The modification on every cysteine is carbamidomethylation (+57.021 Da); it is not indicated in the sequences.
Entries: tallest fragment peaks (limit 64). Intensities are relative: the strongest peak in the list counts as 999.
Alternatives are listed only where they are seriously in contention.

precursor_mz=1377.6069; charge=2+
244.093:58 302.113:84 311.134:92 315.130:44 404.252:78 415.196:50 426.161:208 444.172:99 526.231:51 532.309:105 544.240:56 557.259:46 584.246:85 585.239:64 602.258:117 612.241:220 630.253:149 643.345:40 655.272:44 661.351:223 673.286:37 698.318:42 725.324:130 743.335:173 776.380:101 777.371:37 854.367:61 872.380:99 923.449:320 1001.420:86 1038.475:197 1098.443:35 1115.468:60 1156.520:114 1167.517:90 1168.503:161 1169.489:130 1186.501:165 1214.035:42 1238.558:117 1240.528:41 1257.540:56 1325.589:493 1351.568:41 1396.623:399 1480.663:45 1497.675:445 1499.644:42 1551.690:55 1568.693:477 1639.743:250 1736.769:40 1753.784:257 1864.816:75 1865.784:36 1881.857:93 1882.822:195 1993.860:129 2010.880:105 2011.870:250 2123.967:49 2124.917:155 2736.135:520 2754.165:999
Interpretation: EAQDWLEENAATASAEDFDEQKEK (very strong)
Mods: none; Monoisotopic mass: 2753.1940 Da; Mass error: +1.9 ppm; Explained intensity: 72%; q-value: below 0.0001; Source protein: Endoplasmic reticulum chaperone BiP (SMACR_06157, A0A8S8ZYZ2); Neutral mass: 2753.199 Da
Marked peaks: {"404.252": "y3", "532.309": "y4", "661.351": "y5", "776.380": "y6", "923.449": "y7", "1038.475": "y8", "1167.517": "y9", "1238.558": "y10", "1325.589": "y11", "1396.623": "y12", "1497.675": "y13", "1568.693": "y14", "1639.743": "y15", "1753.784": "y16", "1882.822": "y17", "2011.870": "y18", "444.172": "b4", "630.253": "b5", "743.335": "b6", "872.380": "b7", "1001.420": "b8", "1115.468": "b9", "1186.501": "b10", "1257.540": "b11", "643.345": "y5-H2O", "1551.690": "y14-NH3", "1736.769": "y16-NH3", "1864.816": "y17-H2O", "1865.784": "y17-NH3", "1993.860": "y18-H2O", "311.134": "b3-H2O", "426.161": "b4-H2O", "612.241": "b5-H2O", "725.324": "b6-H2O", "854.367": "b7-H2O", "1098.443": "b9-NH3", "1168.503": "b10-H2O", "1169.489": "b10-NH3", "1499.644": "b14-NH3", "602.258": "a5", "244.093": "int. QD", "302.113": "int. DW", "315.130": "int. AQD", "415.196": "int. DWL", "544.240": "int. DWLE"}

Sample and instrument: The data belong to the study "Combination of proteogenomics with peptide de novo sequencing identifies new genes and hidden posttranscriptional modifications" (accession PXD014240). Species of origin: Sordaria macrospora. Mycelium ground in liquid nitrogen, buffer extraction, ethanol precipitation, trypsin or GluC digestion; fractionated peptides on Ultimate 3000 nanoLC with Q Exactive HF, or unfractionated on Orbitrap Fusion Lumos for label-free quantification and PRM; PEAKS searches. Conditions of this sample: strain: R19027 (wild type); genotype: wild type; genome: PRJNA391581; material: mycelium; time: 7 days; medium: BMM liquid medium; method: trypsin digestion, pH 8. The peptides come from proteins digested with trypsin.